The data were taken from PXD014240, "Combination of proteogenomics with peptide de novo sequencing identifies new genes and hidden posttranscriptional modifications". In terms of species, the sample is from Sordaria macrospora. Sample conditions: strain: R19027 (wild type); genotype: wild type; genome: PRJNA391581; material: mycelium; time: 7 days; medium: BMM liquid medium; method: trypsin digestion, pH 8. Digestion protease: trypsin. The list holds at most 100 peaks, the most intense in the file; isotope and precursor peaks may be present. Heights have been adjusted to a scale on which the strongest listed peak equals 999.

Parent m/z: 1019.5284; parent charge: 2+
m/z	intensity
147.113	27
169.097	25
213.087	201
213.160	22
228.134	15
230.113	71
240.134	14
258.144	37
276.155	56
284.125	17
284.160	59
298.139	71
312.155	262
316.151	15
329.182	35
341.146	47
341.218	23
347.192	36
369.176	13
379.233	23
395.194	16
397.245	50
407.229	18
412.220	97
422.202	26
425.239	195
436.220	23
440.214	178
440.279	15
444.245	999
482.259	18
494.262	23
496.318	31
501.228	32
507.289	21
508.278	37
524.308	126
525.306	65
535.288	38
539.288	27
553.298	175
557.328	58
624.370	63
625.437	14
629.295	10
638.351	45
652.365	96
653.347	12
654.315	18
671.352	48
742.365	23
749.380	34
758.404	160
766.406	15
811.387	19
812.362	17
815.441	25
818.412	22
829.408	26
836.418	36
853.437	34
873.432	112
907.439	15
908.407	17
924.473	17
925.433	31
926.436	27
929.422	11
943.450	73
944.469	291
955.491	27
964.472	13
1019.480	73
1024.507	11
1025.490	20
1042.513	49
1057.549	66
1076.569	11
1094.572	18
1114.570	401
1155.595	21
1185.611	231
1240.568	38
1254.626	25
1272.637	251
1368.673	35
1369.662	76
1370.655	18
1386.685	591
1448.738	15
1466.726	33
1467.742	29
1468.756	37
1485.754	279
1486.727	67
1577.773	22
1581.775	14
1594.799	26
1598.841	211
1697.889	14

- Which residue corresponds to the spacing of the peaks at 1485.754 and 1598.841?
  The observed gap, 113.087, agrees with the residue mass of leucine or isoleucine (L/I), 113.084.

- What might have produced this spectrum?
  GAPDVLVNSAGIADSNIPAEK (firm, 99%)

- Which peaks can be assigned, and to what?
  * 444.245 = y4
* 1386.685 = y14
* 1114.570 = y11
* 944.469 = y9
* 1485.754 = y15
* 312.155 = internal-PDV
* 1272.637 = y13
* 1185.611 = y12
* 1598.841 = y16
* 213.087 = internal-PD
* 425.239 = internal-PDVL
* 440.214 = b5
* 553.298 = b6
* 758.404 = y7
* 524.308 = internal-PDVLV
* 873.432 = y8
* 412.220 = a5
* 652.365 = b7
* 1369.662 = y14-17
* 298.139 = internal-PAE
* 1057.549 = y10
* 525.306 = a6
* 624.370 = a7
* 557.328 = y5
* 276.155 = y2
* 341.146 = b4
* 638.351 = internal-PDVLVN
* 535.288 = b6-18
* 258.144 = y2-18
* 347.192 = y3
* 836.418 = b9-17
* 1368.673 = y14-18
* 329.182 = y3-18
* 853.437 = b9
* 749.380 = b8-17
* 147.113 = y1
* 955.491 = y19^2
* 422.202 = b5-18
* 1594.799 = b17
* 169.097 = internal-AP
* 1254.626 = y13-18
* 213.160 = internal-VL
* 1577.773 = b17-17
* 1370.655 = y14-17 isotope
* 1094.572 = b12
* 924.473 = b10
* 284.125 = internal-APD
* 907.439 = b10-17
* 766.406 = b8
* 228.134 = internal-NI
* 1697.889 = y17
* 964.472 = b11-17
* 1076.569 = b12-18

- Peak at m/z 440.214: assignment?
  m/z 440.214 = b5; the first 5 residues (GAPDV), charge 1+.